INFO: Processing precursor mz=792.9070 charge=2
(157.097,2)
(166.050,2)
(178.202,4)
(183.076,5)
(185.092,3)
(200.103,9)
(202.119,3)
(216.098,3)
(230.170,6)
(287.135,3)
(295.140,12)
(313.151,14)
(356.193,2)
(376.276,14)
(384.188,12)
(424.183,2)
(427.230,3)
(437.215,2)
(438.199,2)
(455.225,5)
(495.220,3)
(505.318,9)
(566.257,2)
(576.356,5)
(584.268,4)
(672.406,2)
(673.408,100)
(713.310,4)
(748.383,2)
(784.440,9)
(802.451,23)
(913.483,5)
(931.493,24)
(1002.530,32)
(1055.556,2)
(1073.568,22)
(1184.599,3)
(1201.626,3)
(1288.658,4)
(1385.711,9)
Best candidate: AQPSQAAEEPAEK[+229.1629] (prob. 99%)
PTMs: a TMT 6/10/11-plex tag on K13 | Molecular formula: C64[13C]4H110N17[15N]O25 | Monoisotopic mass: 1583.7994 Da | Precursor mass error: +0.0 ppm | Share of listed intensity explained: 94% | Cleavages seen: 11 of 12 | Source protein: Proteasome subunit alpha type-1 (Psma1, Q9R1P4) | Protein positions: 244-256 | Taxon: Mus musculus | Precursor neutral mass: 1583.799 Da | Residues whose order the peaks leave open: A1-Q2
Assignments: {"PS-CO internal": 157.097, "b2-NH3": 183.076, "PS internal": 185.092, "b2": 200.103, "SQ internal": 216.098, "whole tag": 230.170, "SQA internal": 287.135, "QPS-H2O internal": 295.140, "QPS internal": 313.151, "a4": 356.193, "y1": 376.276, "b4": 384.188, "PSQAA internal": 455.225, "b5-NH3": 495.220, "y2": 505.318, "b6-NH3": 566.257, "y3": 576.356, "PSQAAE internal": 584.268, "y4": 673.408, "y12-H2O(2+)": 748.383, "y5-H2O": 784.440, "y5": 802.451, "y6-H2O": 913.483, "y6": 931.493, "y7": 1002.530, "y8-H2O": 1055.556, "y8": 1073.568, "y9-NH3": 1184.599, "y9": 1201.626, "y10": 1288.658, "y11": 1385.711}

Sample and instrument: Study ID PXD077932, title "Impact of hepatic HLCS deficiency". The sample derives from Mus musculus. Conditions of this sample: run type: fraction series; material: liver; genotype: Hlcs floxed; time: 24 h fasted; tmt mix: eGFP-injected control and iCre-injected Hlcs liver knockout; fraction: 11. Protein cleavage by trypsin. The fragmentation method was HCD, and the measurements were made on Orbitrap Fusion Lumos.